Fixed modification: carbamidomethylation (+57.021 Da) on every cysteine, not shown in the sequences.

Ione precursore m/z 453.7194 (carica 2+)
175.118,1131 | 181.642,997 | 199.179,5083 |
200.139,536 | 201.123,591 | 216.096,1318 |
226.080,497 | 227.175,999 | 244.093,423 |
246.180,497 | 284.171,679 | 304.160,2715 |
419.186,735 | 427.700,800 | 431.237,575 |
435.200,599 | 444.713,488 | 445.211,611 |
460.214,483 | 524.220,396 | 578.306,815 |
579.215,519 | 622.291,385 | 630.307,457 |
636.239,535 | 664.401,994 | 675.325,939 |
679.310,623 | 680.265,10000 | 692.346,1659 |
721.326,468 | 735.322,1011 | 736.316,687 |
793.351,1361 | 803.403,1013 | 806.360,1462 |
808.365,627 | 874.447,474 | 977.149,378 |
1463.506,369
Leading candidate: LITCDER
Confidence in the match: 99%
Next best: none in contention
Mods: only the fixed ones | Elemental formula: C36H63N11O14S | Monoisotopic mass: 905.4277 Da | Precursor mass error: -3.8 ppm | Cleavages seen: 6 of 6 | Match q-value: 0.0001 | Protein match: NET1-associated nuclear protein 1 (NAN1, Q02931) | Protein positions: 710-716 | Measured neutral mass: 905.424 Da | Order not fixed by the main ion series: none
Peak labels: 175.118 -> y1; 199.179 -> a2; 227.175 -> b2; 304.160 -> y2; 419.186 -> y3; 444.713 -> precursor-H2O++; 579.215 -> y4; 680.265 -> y5; 793.351 -> y6

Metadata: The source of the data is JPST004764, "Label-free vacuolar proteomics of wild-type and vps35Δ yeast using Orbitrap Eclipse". Sample species: Saccharomyces cerevisiae. The sample: strain: BY4741; material: isolated vacuoles; genotype: vps35 deletion; time: stationary phase. Peptides were produced with trypsin as the protease. Note that the data were acquired on Orbitrap Eclipse with HCD fragmentation.